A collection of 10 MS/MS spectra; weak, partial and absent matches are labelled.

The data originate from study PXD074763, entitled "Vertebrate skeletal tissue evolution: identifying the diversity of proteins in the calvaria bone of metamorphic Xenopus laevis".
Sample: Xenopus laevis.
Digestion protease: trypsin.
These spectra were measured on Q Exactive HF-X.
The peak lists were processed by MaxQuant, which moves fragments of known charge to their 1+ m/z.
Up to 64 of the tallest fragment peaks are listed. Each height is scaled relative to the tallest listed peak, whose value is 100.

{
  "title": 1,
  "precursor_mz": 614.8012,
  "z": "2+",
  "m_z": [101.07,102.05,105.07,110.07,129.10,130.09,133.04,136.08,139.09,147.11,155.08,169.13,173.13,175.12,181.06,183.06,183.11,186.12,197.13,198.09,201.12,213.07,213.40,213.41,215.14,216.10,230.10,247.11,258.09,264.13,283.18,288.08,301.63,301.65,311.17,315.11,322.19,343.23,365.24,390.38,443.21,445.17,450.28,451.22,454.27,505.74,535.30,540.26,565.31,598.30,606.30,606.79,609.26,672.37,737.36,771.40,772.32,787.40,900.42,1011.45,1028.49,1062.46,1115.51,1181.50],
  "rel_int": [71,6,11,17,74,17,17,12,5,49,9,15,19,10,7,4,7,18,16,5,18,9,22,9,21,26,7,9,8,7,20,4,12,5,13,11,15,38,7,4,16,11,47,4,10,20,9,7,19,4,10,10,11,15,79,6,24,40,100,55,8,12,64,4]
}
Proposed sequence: LSQYGDDFRK (very strong)
Backbone bonds with an ion: 7 of 9
Precursor neutral mass: 1227.588 Da
Stretches of unproven order: G5-D6, F8-R9
Ions assigned:
m/z 147.11: y1
m/z 450.28: y3
m/z 565.31: y4
m/z 737.36: y6
m/z 900.42: y7
m/z 1028.49: y8
m/z 1115.51: y9
m/z 201.12: b2
m/z 129.10: y1-H2O
m/z 130.09: y1-NH3
m/z 1011.45: y8-NH3
m/z 505.74: y8-H2O²⁺
m/z 183.11: b2-H2O
m/z 311.17: b3-H2O
m/z 173.13: a2
m/z 198.09: internal SQ-H2O
m/z 216.10: internal SQ
m/z 288.08: internal GDD
m/z 101.07: Imm-Q
m/z 136.08: Imm-Y

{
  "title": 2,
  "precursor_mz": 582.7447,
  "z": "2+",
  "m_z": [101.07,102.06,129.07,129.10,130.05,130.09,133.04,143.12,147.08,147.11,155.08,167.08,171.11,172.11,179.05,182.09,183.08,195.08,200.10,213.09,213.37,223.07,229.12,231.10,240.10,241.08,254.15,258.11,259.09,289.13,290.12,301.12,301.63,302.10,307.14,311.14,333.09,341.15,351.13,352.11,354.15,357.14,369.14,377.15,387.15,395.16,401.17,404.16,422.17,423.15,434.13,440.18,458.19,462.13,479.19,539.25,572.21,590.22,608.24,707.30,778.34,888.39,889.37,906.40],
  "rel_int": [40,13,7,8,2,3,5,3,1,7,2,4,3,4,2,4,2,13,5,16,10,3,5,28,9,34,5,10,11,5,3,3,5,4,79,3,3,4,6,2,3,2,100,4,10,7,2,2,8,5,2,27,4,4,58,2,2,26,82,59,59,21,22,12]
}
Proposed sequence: EEQAVEGDC[+57.0215]K (very strong)
Backbone bonds with an ion: 8 of 9
Precursor neutral mass: 1163.475 Da
Stretches of unproven order: none
Ions assigned:
m/z 147.11: y1
m/z 307.14: y2
m/z 422.17: y3
m/z 479.19: y4
m/z 608.24: y5
m/z 707.30: y6
m/z 354.15: y6²⁺
m/z 778.34: y7
m/z 906.40: y8
m/z 259.09: b2
m/z 387.15: b3
m/z 458.19: b4
m/z 129.10: y1-H2O
m/z 130.09: y1-NH3
m/z 289.13: y2-H2O
m/z 290.12: y2-NH3
m/z 404.16: y3-H2O
m/z 590.22: y5-H2O
m/z 888.39: y8-H2O
m/z 889.37: y8-NH3
m/z 241.08: b2-H2O
m/z 369.14: b3-H2O
m/z 440.18: b4-H2O
m/z 539.25: b5-H2O
m/z 102.06: a1
m/z 231.10: a2
m/z 143.12: internal AV-CO
m/z 171.11: internal AV
m/z 172.11: internal QA-CO
m/z 200.10: internal QA
m/z 229.12: internal VE
m/z 240.10: internal EQ-H2O
m/z 258.11: internal EQ
m/z 302.10: internal EGD
m/z 333.09: internal GDC[+57.0215]
m/z 401.17: internal VEGD
m/z 462.13: internal EGDC[+57.0215]
m/z 101.07: Imm-Q
m/z 133.04: Imm-C(cam)

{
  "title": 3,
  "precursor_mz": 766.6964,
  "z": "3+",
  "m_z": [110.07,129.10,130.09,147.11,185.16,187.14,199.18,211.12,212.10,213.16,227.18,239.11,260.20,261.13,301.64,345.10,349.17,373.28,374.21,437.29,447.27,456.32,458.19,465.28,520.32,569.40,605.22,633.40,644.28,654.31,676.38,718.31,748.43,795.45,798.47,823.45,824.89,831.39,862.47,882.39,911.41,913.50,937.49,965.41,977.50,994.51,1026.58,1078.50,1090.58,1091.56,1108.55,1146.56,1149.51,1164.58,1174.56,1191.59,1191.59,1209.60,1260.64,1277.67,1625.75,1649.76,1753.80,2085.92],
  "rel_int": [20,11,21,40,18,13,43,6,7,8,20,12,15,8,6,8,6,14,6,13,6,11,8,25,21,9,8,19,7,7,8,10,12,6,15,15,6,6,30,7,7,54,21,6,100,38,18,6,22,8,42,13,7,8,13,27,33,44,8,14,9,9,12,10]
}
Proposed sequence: VLSNMGATDLFTHGDFSGVSDK (strong)
Backbone bonds with an ion: 7 of 21
Precursor neutral mass: 2297.067 Da
Stretches of unproven order: V1-L2, S3-M5, G6-A7, T8-F11, T12-H13, G14-V19, S20-D21
Ions assigned:
m/z 147.11: y1
m/z 349.17: y3
m/z 911.41: y9
m/z 1149.51: y11
m/z 1625.75: y15
m/z 1753.80: y17
m/z 2085.92: y20
m/z 213.16: b2
m/z 129.10: y1-H2O
m/z 130.09: y1-NH3
m/z 185.16: a2
m/z 110.07: Imm-H

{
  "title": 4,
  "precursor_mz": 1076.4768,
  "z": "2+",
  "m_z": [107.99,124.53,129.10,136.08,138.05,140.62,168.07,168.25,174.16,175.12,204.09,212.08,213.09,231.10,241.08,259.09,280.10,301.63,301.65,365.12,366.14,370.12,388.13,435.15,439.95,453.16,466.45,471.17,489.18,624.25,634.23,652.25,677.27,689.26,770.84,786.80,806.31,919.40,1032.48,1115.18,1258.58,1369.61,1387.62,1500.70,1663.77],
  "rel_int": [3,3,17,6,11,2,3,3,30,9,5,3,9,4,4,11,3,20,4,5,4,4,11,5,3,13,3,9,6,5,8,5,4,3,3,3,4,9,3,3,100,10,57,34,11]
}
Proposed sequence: EEETYIEPEIIEEEEDR (very strong)
Backbone bonds with an ion: 11 of 16
From protein: F5/8 type C domain-containing protein (aebp1.L, A0A974HU55)
Precursor neutral mass: 2150.939 Da
Stretches of unproven order: P8-E9, E13-D16
Ions assigned:
m/z 175.12: y1
m/z 677.27: y5
m/z 806.31: y6
m/z 919.40: y7
m/z 1032.48: y8
m/z 1258.58: y10
m/z 1387.62: y11
m/z 1500.70: y12
m/z 1663.77: y13
m/z 259.09: b2
m/z 388.13: b3
m/z 489.18: b4
m/z 652.25: b5
m/z 1369.61: y11-H2O
m/z 241.08: b2-H2O
m/z 370.12: b3-H2O
m/z 471.17: b4-H2O
m/z 634.23: b5-H2O
m/z 231.10: a2
m/z 624.25: a5
m/z 136.08: Imm-Y

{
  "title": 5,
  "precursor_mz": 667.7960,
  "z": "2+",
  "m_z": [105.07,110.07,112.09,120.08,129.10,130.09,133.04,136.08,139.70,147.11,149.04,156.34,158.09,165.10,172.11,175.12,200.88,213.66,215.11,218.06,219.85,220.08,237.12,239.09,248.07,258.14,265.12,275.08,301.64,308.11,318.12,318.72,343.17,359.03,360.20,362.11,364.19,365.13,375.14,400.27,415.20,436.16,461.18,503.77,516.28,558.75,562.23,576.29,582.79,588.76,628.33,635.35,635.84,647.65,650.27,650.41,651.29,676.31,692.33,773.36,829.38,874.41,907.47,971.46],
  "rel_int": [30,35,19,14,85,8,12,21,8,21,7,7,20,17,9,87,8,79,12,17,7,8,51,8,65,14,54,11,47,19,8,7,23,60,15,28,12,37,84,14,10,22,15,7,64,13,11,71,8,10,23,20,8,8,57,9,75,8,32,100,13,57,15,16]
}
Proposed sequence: SC[+57.0215]NVTPC[+57.0215]PSNAK (very strong)
Backbone bonds with an ion: 7 of 11
Precursor neutral mass: 1333.577 Da
Stretches of unproven order: S1-C2, P8-A11
Ions assigned:
m/z 147.11: y1
m/z 516.28: y5
m/z 676.31: y6
m/z 773.36: y7
m/z 874.41: y8
m/z 248.07: b2
m/z 362.11: b3
m/z 461.18: b4
m/z 562.23: b5
m/z 129.10: y1-H2O
m/z 130.09: y1-NH3
m/z 220.08: a2
m/z 133.04: Imm-C(cam)

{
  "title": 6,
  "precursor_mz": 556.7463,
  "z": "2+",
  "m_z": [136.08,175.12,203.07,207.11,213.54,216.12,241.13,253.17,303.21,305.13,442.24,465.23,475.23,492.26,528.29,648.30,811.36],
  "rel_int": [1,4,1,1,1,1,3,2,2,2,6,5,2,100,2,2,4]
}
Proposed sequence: SDVYDDDKR (strong)
Backbone bonds with an ion: 5 of 8
Precursor neutral mass: 1111.478 Da
Stretches of unproven order: S1-D2
Ions assigned:
m/z 175.12: y1
m/z 303.21: y2
m/z 648.30: y5
m/z 811.36: y6
m/z 203.07: b2
m/z 136.08: Imm-Y

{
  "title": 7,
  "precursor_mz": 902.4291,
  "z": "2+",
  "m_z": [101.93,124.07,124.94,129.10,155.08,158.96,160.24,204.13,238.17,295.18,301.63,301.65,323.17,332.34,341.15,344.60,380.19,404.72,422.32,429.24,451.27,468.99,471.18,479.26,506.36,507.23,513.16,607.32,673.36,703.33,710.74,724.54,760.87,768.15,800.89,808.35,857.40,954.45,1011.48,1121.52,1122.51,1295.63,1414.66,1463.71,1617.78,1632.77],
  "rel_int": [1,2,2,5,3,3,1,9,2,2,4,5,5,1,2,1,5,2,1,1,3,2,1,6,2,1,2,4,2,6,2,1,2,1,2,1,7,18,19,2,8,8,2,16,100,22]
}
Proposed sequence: GEPGPAGVQGPPGPSGEEGK (strong)
Backbone bonds with an ion: 9 of 19
Precursor neutral mass: 1802.844 Da
Stretches of unproven order: G1-E2, P5-A6, G7-Q9, P12-G13, P14-E18, G19-K20
Ions assigned:
m/z 204.13: y2
m/z 703.33: y7
m/z 857.40: y9
m/z 954.45: y10
m/z 1011.48: y11
m/z 1295.63: y14
m/z 1463.71: y16
m/z 760.87: y17²⁺
m/z 1617.78: y18
m/z 341.15: b4
m/z 129.10: y1-H2O
m/z 1121.52: y12-H2O
m/z 1122.51: y12-NH3
m/z 800.89: y18-NH3²⁺
m/z 155.08: internal PG
m/z 323.17: internal PGPA
m/z 380.19: internal QGPP
m/z 479.26: internal PGPAGV

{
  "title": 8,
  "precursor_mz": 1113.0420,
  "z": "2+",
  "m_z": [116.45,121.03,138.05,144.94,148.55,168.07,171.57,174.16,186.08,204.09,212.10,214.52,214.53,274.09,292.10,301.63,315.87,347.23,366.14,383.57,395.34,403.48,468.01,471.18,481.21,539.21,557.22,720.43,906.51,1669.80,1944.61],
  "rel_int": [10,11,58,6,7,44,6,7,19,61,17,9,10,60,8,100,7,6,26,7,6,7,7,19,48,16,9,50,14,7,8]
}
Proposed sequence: TGSPNVDTEDGFVWPLYSLK (weak)
Precursor neutral mass: 2224.069 Da
Ions assigned:
m/z 347.23: y3
m/z 720.43: y6
m/z 906.51: y7
m/z 1669.80: y14

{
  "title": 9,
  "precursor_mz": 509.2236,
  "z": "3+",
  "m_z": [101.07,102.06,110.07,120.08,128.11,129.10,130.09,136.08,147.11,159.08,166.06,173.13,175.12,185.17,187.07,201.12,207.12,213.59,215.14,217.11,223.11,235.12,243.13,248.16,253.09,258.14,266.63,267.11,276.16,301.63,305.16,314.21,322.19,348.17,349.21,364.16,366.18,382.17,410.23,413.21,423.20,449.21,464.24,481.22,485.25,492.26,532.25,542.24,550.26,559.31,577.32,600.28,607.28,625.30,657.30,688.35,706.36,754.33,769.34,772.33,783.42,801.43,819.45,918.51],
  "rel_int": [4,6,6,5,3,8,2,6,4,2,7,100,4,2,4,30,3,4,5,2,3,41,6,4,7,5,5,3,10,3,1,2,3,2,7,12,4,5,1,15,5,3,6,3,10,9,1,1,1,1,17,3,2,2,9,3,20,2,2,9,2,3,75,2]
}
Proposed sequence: HDITTGEDGDYFR (very strong)
Backbone bonds with an ion: 9 of 12
From protein: Carboxypeptidase Z (cpz.S, A0A1L8HKR1)
Precursor neutral mass: 1524.649 Da
Stretches of unproven order: H1-D2, T4-G6
Ions assigned:
m/z 175.12: y1
m/z 322.19: y2
m/z 485.25: y3
m/z 600.28: y4
m/z 657.30: y5
m/z 772.33: y6
m/z 253.09: b2
m/z 366.18: b3
m/z 625.30: b6
m/z 305.16: y2-NH3
m/z 348.17: b3-H2O
m/z 449.21: b4-H2O
m/z 550.26: b5-H2O
m/z 607.28: b6-H2O
m/z 102.06: Imm-E
m/z 110.07: Imm-H
m/z 120.08: Imm-F
m/z 136.08: Imm-Y

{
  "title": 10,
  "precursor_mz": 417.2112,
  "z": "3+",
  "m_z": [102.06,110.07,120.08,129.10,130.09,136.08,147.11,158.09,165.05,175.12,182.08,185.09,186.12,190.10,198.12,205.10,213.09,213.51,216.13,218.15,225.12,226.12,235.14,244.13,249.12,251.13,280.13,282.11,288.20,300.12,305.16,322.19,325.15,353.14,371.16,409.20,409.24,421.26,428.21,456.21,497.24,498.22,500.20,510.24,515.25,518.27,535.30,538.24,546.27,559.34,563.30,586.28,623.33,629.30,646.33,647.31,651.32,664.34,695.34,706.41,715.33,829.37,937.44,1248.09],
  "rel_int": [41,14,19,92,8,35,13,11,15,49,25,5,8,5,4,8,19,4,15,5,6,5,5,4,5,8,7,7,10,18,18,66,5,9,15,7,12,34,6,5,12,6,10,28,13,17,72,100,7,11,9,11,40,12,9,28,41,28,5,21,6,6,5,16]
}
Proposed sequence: SKPDSAENVFR (strong)
Backbone bonds with an ion: 9 of 10
Precursor neutral mass: 1248.612 Da
Stretches of unproven order: S1-K2
Ions assigned:
m/z 175.12: y1
m/z 322.19: y2
m/z 421.26: y3
m/z 535.30: y4
m/z 664.34: y5
m/z 937.44: y8
m/z 216.13: b2
m/z 428.21: b4
m/z 515.25: b5
m/z 586.28: b6
m/z 715.33: b7
m/z 829.37: b8
m/z 158.09: y1-NH3
m/z 305.16: y2-NH3
m/z 518.27: y4-NH3
m/z 646.33: y5-H2O
m/z 647.31: y5-NH3
m/z 198.12: b2-H2O
m/z 497.24: b5-H2O
m/z 498.22: b5-NH3
m/z 249.12: b5-H2O²⁺
m/z 456.21: b9-NH3²⁺
m/z 282.11: internal PDS-H2O
m/z 300.12: internal PDS
m/z 371.16: internal PDSA
m/z 500.20: internal PDSAE
m/z 102.06: Imm-E
m/z 120.08: Imm-F